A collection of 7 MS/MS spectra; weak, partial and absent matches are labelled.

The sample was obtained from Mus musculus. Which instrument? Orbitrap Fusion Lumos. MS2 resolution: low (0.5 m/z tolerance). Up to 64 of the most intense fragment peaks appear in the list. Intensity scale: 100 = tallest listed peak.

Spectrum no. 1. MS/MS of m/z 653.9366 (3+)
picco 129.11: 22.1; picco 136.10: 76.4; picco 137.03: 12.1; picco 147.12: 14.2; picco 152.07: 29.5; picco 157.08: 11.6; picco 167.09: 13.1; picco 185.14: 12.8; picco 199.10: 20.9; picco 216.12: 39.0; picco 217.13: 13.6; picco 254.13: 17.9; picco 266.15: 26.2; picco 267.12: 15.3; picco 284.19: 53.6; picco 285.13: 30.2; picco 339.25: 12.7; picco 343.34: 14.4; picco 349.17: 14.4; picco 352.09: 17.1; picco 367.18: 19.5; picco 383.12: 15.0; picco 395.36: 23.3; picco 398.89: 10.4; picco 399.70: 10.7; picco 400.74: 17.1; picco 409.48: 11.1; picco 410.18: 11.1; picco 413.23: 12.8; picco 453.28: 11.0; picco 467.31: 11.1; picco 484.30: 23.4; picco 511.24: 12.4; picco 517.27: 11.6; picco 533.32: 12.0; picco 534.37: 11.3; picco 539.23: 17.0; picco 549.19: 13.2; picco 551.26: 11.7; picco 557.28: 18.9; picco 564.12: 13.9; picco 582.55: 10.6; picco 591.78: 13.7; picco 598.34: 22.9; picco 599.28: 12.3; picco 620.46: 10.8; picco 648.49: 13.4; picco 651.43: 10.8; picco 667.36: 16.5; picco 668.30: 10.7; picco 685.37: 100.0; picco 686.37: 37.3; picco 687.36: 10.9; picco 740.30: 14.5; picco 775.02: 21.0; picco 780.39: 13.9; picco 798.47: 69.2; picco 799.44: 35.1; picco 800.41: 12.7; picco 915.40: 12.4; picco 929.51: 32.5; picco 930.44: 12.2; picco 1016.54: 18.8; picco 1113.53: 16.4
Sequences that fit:
* TNS[Phospho]PSIS[Phospho]PSMLSNAEHK 0.98
Cleavages seen: 12 of 16
From protein: Ataxin-2 (Atxn2, O70305)
Residues: 830-846
Neutral mass: 1958.788 Da
Stretches of unproven order: T1-N2, P4-S7
Interpreted peaks:
ion	m/z
y1+	147.12
y2+	284.19
y3+	413.23
y4+	484.30
y5+	598.34
y6+	685.37
y6++	343.34
y7+	798.47
y8+	929.51
y9+	1016.54
y10+	1113.53
y10++	557.28
b2+	216.12
b3+	383.12
y1-H2O+	129.11
y2-H2O+	266.15
y6-H2O+	667.36
y11-H3PO4++	591.78
b2-NH3+	199.10
b5-H2O+	549.19
a5+	539.23
y4-NH3+ or b9-H3PO4++	467.31
y7-H2O+ or y14-H2O++	780.39
y6+ 13C	686.37
y7+ 13C	799.44
y8+ 13C	930.44

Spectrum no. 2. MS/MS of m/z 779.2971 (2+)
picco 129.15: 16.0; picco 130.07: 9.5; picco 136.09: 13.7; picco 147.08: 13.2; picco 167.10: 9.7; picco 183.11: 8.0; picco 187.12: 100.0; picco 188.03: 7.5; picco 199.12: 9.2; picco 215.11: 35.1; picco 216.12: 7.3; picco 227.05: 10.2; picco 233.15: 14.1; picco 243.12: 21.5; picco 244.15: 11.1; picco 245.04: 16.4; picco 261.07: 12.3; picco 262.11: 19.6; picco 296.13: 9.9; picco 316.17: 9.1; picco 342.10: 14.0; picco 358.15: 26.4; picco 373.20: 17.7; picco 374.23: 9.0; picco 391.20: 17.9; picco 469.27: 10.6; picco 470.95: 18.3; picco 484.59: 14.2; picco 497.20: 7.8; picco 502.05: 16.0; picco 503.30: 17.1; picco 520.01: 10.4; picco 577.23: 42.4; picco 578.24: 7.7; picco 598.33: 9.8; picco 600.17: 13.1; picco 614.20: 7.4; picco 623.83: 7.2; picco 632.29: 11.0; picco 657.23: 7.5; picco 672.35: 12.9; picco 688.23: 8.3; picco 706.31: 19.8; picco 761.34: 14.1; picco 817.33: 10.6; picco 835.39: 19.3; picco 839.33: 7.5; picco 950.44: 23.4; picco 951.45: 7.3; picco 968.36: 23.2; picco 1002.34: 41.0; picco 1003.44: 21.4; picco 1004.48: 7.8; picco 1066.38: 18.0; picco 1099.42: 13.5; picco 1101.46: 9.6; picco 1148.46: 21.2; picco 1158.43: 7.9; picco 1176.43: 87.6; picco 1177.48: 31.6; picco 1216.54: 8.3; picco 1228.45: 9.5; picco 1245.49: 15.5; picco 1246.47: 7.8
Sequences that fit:
* TLPS[Phospho]EDEEGEEDK 0.99
Cleavages seen: 8 of 12
From protein: Nesprin-1 (Syne1, Q6ZWR6)
Residues: 8305-8317
Neutral mass: 1556.580 Da
Stretches of unproven order: T1-L2, P3-E5, G9-E10
Interpreted peaks:
ion	m/z
y1+	147.08
y2+	262.11
y3+	391.20
y5+	577.23
y6+	706.31
y7+	835.39
y8+	950.44
y11++	672.35
b2+	215.11
y1-H2O+	129.15
y2-NH3+	245.04
y3-H2O+	373.20
y4-NH3+	503.30
y7-H2O+	817.33
y10-H3PO4+	1148.46
y10-H2O+	1228.45
y11-H3PO4+	1245.49
a2+	187.12
y5+ 13C	578.24
y8+ 13C	951.45

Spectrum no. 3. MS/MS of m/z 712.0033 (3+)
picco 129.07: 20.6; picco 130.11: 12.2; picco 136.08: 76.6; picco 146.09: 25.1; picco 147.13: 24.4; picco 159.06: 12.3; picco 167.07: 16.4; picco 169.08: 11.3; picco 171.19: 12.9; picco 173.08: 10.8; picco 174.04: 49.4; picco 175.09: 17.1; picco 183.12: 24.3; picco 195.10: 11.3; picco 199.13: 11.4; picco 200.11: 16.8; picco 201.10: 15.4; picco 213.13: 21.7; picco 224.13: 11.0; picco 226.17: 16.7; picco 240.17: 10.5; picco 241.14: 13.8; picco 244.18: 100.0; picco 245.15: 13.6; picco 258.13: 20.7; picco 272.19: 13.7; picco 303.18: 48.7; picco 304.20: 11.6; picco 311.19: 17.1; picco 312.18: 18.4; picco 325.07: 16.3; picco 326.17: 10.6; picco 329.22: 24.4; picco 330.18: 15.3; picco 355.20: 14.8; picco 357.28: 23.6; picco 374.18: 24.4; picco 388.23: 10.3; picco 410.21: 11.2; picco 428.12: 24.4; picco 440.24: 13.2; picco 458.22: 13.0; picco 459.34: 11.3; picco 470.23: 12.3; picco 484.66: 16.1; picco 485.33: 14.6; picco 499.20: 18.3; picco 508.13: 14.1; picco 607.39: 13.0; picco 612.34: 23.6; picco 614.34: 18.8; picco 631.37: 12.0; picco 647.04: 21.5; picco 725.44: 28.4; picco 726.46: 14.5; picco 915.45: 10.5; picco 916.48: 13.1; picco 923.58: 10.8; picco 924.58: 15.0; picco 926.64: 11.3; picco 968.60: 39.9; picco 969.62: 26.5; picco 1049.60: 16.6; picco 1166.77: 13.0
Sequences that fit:
* [Acetyl]-MEAQELGS[Phospho]PTPTYHLLPK 0.90
* [Acetyl]-MEAQELGSPT[Phospho]PTYHLLPK 0.10
Cleavages seen: 11 of 17
From protein: Y+L amino acid transporter 2 (Slc7a6, Q8BGK6)
Residues: 1-18
Neutral mass: 2132.988 Da
Stretches of unproven order: Q4-E5, L6-S8, P9-T10, P11-Y13
Interpreted peaks for the leading candidate:
ion	m/z
y1+	147.13
y2+	244.18
y3+	357.28
y4+	470.23
y5+	607.39
y8+	968.60
y10+	1166.77
y16++	916.48
b1+	174.04
b2+	303.18
b3+	374.18
b5+	631.37
y2-H2O+	226.17
y12-H3PO4++	647.04
a1+	146.09
imm. Y	136.08
y8+ 13C	969.62

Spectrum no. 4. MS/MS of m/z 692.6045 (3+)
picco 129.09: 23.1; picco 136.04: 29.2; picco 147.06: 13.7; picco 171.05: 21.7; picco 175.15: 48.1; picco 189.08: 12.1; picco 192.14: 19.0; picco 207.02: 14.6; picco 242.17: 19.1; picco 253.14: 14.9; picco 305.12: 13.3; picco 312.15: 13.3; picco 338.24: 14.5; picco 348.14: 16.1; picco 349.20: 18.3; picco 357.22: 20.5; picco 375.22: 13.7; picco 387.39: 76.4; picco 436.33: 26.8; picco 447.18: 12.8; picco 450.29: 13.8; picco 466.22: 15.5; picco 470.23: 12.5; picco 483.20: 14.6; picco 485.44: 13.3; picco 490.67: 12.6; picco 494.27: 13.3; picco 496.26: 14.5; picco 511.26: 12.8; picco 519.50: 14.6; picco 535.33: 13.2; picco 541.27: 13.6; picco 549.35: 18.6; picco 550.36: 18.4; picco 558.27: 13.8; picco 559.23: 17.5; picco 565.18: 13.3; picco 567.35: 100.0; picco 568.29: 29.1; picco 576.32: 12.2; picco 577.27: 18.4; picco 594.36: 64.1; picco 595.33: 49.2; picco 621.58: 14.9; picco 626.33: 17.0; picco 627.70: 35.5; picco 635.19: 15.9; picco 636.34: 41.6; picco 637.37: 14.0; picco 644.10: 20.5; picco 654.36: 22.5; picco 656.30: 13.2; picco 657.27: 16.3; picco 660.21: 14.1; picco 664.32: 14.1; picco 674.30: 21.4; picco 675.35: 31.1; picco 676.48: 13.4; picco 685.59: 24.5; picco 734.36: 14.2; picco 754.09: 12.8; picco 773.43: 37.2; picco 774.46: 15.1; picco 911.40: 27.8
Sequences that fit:
* STANHDSES[Phospho]PVHS[Phospho]PSAHR 0.60
* STANHDS[Phospho]ESPVHS[Phospho]PSAHR 0.35
From protein: Lysosomal-trafficking regulator (Lyst, P97412)
Residues: 2552-2569
Neutral mass: 2074.792 Da
Interpreted peaks for the leading candidate:
ion	m/z
y1+	175.15
y2+	312.15
y4+	470.23
y5+	567.35
y6+	734.36
b2+	189.08
b5+	511.26
b6+	626.33
y6-H3PO4+	636.34
y7-H3PO4+	773.43
y7-H3PO4++	387.39
b2-H2O+	171.05
b3-H2O+	242.17
b9-H3PO4+	911.40
b11-H2O++	594.36
b7++ or b4-NH3+	357.22
parent-H3PO4+++	660.21
y5+ 13C	568.29
y6-H3PO4+ 13C	637.37
y7-H3PO4+ 13C	774.46

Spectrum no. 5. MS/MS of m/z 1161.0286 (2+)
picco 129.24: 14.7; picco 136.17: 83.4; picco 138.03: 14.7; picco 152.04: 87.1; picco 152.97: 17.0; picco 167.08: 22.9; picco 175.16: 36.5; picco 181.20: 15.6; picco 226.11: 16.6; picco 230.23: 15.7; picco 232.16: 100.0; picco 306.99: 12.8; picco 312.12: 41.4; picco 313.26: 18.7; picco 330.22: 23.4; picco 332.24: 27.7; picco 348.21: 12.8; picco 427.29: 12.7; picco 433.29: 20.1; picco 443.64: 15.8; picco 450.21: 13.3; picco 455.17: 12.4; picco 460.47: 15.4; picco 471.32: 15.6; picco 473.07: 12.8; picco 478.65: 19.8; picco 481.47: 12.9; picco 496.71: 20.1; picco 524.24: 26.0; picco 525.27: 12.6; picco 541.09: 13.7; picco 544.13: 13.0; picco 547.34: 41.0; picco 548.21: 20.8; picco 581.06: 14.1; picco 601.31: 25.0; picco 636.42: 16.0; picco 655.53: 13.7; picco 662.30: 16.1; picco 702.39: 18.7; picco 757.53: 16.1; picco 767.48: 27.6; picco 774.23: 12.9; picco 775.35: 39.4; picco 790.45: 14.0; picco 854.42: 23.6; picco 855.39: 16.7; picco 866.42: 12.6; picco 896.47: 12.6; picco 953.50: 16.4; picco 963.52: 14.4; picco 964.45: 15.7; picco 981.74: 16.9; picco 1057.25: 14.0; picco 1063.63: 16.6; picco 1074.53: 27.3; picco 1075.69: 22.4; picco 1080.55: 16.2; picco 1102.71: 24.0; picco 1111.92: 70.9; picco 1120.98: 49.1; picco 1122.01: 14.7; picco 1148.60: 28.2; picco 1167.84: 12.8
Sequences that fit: no peptide assigned
Neutral mass: 2320.043 Da

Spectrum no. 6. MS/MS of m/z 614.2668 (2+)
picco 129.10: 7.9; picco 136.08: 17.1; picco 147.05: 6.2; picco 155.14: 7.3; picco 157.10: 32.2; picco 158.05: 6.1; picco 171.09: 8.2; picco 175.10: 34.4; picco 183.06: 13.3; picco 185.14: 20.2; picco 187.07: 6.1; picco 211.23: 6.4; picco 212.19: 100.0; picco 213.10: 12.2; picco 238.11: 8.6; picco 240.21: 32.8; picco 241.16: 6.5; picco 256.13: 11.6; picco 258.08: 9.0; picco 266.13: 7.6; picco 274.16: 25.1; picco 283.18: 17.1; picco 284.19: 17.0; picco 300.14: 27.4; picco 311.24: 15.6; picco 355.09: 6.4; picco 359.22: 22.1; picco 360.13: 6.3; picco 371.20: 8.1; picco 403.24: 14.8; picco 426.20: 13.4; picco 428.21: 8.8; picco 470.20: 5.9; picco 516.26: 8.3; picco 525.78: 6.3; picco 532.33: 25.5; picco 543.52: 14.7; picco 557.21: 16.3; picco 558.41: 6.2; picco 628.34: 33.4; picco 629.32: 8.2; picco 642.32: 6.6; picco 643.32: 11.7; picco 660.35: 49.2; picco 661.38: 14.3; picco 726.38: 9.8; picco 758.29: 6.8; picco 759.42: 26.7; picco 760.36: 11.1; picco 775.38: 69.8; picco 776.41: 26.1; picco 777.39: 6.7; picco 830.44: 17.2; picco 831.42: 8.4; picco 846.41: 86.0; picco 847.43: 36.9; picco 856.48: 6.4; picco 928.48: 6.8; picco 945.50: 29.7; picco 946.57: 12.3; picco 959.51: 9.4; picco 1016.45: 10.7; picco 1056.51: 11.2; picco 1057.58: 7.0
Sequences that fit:
* TS[Phospho]LADQEEVR 0.60
* T[Phospho]SLADQEEVR 0.35
From protein: Phospholipid-transporting ATPase IA (Atp8a1, P70704)
Residues: 28-37
Neutral mass: 1226.519 Da
Interpreted peaks for the leading candidate:
ion	m/z
y1+	175.10
y2+	274.16
y3+	403.24
y4+	532.33
y5+	660.35
y6+	775.38
y7+	846.41
y8+	959.51
y1-H2O+	157.10
y2-H2O+	256.13
y5-H2O+	642.32
y5-NH3+	643.32
y6-NH3+	758.29
b2-H3PO4+	171.09
b4-H3PO4+	355.09
b5-H3PO4+	470.20
b8-H3PO4+	856.48
y5+ 13C	661.38
y6+ 13C	776.41
y7+ 13C	847.43

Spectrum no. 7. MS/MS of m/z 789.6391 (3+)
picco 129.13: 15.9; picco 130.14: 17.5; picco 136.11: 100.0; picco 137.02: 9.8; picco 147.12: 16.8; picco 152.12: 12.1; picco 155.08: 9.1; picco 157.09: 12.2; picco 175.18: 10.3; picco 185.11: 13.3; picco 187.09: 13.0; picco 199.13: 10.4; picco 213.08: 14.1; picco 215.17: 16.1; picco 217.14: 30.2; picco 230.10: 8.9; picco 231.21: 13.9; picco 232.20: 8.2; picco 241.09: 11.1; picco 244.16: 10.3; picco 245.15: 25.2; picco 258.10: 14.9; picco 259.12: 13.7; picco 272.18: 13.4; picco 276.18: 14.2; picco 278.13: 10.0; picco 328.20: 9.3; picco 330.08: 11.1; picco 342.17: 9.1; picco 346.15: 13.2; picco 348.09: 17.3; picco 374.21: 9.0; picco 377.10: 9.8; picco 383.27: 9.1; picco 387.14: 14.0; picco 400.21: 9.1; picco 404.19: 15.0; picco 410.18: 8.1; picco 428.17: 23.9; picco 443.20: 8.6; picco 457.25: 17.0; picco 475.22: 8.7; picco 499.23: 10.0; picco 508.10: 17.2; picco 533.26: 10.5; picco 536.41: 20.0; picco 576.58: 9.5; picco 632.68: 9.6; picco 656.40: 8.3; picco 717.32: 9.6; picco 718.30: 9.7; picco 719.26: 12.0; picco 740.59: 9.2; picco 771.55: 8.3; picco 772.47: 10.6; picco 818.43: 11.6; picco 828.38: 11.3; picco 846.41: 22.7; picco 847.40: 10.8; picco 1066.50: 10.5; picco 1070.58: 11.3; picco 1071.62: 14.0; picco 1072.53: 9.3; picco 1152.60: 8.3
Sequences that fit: no peptide assigned
Neutral mass: 2365.895 Da